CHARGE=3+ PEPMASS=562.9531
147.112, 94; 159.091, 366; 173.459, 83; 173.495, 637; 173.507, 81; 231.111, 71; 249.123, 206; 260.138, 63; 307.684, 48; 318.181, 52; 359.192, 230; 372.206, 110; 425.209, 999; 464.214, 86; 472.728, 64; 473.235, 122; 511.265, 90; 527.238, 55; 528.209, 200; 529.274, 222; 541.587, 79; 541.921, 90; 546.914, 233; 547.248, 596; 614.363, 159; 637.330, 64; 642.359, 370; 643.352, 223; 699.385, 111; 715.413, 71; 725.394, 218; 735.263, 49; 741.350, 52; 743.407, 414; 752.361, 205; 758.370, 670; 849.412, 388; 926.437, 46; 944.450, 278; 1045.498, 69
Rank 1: SRPTSITWDGLNPDK - 99%
PTMs: none | Precursor mass error: +0.1 ppm | Backbone bonds with an ion: 7 of 14 | Neutral mass: 1685.837 Da
Peak identities: y7 at 758.37, b7 at 743.41, b6 at 642.36, immonium W at 159.09, y8 at 944.45, y3 at 359.19, b5 at 529.27, b7-H2O at 725.39, a6 at 614.36, y4 at 473.24, b7++ at 372.21, y1 at 147.11, b5-H2O at 511.27, y8-NH3++ at 464.21, a7 at 715.41, y9 at 1045.50, y8++ at 472.73, y8-H2O at 926.44

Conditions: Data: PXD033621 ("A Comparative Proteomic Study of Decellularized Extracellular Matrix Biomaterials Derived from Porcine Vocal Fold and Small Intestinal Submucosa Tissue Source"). Sampled organism(s): Sus scrofa. Sample conditions: material: vocal fold; treatment: native (not decellularized). The enzyme used for digestion was trypsin. The data come from Orbitrap Fusion.